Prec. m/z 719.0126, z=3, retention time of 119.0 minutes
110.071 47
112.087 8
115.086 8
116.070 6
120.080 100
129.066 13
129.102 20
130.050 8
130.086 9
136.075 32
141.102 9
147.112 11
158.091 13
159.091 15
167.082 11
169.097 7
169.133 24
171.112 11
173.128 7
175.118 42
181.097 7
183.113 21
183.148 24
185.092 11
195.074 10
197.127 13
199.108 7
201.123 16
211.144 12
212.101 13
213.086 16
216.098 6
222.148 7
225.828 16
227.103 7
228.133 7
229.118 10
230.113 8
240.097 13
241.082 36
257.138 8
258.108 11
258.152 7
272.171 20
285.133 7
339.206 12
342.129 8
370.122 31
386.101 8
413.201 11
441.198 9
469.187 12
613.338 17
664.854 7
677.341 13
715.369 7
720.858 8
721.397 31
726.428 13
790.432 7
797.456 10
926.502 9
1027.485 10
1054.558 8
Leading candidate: (-17.03)-QEEVEQTPLQEALNQLM(+15.99)R
Chance of being right: 0.90
Formula: C90H147N25O34S
Theoretical neutral mass: 2154.0263 Da
Precursor error: -4.8 ppm
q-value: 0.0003
From protein: Bromodomain-containing protein 7 (BRD7, Q9NPI1)
Location: 128-145
Taxon: Homo sapiens
Neutral mass: 2154.016 Da
Residues the ladder does not order: Q1-E2, E5-Q6, P8-A12, N14-M17
Matched peaks: 175.118 is y1, 677.341 is y5, 790.432 is y6, 664.854 is y11++, 715.369 is y12++, 241.082 is b2, 370.122 is b3, 469.187 is b4, 158.091 is y1-NH3, 613.338 is y5-CH4SO, 726.428 is y6-CH4SO, 797.456 is y7-CH4SO, 926.502 is y8-CH4SO, 1054.558 is y9-CH4SO, 213.086 is a2, 342.129 is a3, 441.198 is a4, 112.087 is immonium R-NH3

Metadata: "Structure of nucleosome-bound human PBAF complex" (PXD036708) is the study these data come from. The origin of the sample is Homo sapiens. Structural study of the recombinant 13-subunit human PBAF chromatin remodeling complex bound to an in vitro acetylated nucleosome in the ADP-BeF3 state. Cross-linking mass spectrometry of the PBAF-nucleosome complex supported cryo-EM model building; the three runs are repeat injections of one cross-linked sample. Digestion was done with trypsin. Mass spectrometer Q Exactive, fragmentation HCD.